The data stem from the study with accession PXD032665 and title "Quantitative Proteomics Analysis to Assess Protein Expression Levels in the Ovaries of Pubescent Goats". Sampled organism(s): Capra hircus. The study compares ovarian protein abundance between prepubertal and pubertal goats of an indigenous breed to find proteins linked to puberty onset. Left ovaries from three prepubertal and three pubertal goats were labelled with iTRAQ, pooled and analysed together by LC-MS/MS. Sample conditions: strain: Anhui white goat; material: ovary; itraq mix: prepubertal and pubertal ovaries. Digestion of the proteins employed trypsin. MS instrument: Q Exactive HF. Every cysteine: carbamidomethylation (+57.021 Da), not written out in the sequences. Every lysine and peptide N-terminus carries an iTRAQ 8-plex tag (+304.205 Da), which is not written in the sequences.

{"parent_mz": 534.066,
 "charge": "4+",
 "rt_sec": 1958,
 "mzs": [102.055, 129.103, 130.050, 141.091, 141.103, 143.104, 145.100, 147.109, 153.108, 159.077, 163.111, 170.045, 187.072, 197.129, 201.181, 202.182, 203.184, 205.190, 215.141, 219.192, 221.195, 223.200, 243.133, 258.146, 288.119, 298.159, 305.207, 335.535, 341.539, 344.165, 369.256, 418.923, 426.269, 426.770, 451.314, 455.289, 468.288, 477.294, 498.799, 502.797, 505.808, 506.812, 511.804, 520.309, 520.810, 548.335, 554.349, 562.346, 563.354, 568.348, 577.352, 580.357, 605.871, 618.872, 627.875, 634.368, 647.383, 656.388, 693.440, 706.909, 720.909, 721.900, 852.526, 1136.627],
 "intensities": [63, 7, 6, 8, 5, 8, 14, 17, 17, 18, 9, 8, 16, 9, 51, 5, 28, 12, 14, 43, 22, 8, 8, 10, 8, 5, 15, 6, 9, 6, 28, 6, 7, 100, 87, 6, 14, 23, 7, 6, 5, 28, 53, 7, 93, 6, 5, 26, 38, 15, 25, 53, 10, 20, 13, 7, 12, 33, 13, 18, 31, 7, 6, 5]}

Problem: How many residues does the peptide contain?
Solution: 11 residues in total.

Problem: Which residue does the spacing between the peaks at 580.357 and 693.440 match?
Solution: The difference is 113.083, which corresponds to leucine or isoleucine (L/I), residue mass 113.084.

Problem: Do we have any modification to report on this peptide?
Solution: No, nothing to report.

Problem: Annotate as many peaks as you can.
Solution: 451.314 is y1; 580.357 is y2; 693.440 is y3; 369.256 is b1++; 852.526 is b2; 426.770 is b2++; 477.294 is b3++; 520.810 is b4++; 577.352 is b5++; 627.875 is b6++; 656.388 is b7++; 720.909 is b8++; 562.346 is y2-H2O; 468.288 is b3-H2O++; 511.804 is b4-H2O++; 568.348 is b5-H2O++; 618.872 is b6-H2O++; 647.383 is b7-H2O++; 159.077 is TG internal; 187.072 is GE internal; 243.133 is EL internal; 288.119 is TGE internal; 102.055 is imm. E

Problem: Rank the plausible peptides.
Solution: KDTSITGELEK (0.99)

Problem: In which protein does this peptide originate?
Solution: Myosin-11 (MYH11, A0A452E5B5), residues 206 to 216.

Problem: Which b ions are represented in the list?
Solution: b1, b2, b3, b4, b5, b6, b7 and b8.